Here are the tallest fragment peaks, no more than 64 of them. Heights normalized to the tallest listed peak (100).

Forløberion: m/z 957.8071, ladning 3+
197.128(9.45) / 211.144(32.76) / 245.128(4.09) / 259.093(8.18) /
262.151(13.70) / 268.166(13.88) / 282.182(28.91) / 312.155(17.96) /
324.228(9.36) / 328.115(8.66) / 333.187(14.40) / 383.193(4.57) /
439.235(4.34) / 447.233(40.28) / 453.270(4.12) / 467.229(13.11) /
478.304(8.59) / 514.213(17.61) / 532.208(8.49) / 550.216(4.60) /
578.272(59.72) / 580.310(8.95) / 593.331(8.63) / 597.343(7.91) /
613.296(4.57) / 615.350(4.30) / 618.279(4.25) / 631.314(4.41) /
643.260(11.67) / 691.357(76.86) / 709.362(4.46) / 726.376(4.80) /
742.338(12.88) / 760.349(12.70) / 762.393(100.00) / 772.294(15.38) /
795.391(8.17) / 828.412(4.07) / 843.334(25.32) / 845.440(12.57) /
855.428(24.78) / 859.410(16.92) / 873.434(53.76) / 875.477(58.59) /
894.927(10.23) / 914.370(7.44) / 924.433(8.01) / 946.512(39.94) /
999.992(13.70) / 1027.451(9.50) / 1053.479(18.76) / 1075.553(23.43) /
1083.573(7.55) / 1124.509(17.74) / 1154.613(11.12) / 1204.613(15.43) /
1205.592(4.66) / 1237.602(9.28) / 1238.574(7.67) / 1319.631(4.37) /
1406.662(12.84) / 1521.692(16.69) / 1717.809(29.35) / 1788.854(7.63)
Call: EESFGPLLPIAPVDSDEEALALMNASR (confidence 99%)
Modified residues: none; Calculated monoisotopic mass: 2870.4008 Da; Mass error: -0.5 ppm; Backbone bonds with an ion: 19 of 26; From protein: Aldehyde dehydrogenase family protein (MXAN_2326, Q1D9X7); Location: 364-390; Observed mass: 2870.399 Da; Order taken from the database: S3-G5, P6-L7, P9-I10, P12-V13, S26-R27
Peaks accounted for:
mz,ion
197.128,internal PV
211.144,internal PL
245.128,y_2-NH3
259.093,b_2
262.151,y_2
268.166,internal GPL
282.182,internal PIA
312.155,internal PVD
324.228,internal PLL
328.115,b_3-H2O
333.187,y_3
383.193,internal APVD
447.233,y_4
478.304,internal PIAPV
514.213,internal PVDSD
532.208,b_5-H2O
550.216,b_5
578.272,y_5
593.331,internal PIAPVD
643.260,internal PVDSDE
691.357,y_6
742.338,b_7-H2O
760.349,b_7
762.393,y_7
845.440,a_8
855.428,b_8-H2O
859.410,y_16²⁺
873.434,b_8
875.477,y_8
894.927,y_17²⁺
946.512,y_9
999.992,y_19²⁺
1075.553,y_10
1083.573,b_10
1154.613,b_11
1204.613,y_11
1319.631,y_12
1406.662,y_13
1521.692,y_14
1717.809,y_16
1788.854,y_17

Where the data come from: The sample was obtained from Myxococcus xanthus DK 1622. Experimental condition: strain: DK1622 derivative. For digestion, trypsin was used. Instrument | Q Exactive.